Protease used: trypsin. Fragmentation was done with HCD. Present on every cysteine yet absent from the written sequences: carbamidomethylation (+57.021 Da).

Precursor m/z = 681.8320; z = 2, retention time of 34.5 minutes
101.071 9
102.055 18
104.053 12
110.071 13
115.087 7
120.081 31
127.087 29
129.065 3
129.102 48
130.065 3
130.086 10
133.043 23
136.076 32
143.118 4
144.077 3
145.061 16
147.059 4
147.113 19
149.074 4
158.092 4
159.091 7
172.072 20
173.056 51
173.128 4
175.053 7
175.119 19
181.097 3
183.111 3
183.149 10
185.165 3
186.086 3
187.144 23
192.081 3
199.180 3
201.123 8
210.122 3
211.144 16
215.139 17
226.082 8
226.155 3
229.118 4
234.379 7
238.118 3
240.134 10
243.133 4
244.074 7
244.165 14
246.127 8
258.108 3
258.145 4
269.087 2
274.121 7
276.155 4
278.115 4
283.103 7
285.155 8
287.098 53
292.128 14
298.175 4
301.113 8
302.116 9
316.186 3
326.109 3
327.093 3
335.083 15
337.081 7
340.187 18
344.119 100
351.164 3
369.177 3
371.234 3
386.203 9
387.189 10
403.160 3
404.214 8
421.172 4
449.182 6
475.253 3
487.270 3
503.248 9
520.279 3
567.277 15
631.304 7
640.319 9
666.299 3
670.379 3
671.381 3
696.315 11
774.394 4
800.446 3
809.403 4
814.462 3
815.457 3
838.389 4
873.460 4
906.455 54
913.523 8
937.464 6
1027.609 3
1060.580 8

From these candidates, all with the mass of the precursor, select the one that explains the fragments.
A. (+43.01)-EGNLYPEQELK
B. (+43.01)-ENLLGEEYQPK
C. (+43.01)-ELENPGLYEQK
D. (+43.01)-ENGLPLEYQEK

Candidate D. The b and y ion matches total 4 for A, 4 for B, 4 for C and 10 for D.

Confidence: 99%
Peak labels:
147.113,y1
276.155,y2
404.214,y3
567.277,y4
696.315,y5
809.403,y6
906.455,y7
173.056,b1
287.098,b2
344.119,b3
129.102,y1-H2O
130.086,y1-NH3
258.145,y2-H2O
386.203,y3-H2O
387.189,y3-NH3
269.087,b2-H2O
326.109,b3-H2O
327.093,b3-NH3
145.061,a1
285.155,int. NGL
340.187,int. PLE
403.160,int. EYQ-H2O
421.172,int. EYQ
503.248,int. PLEY
631.304,int. PLEYQ
101.071,immonium Q
102.055,immonium E
136.076,immonium Y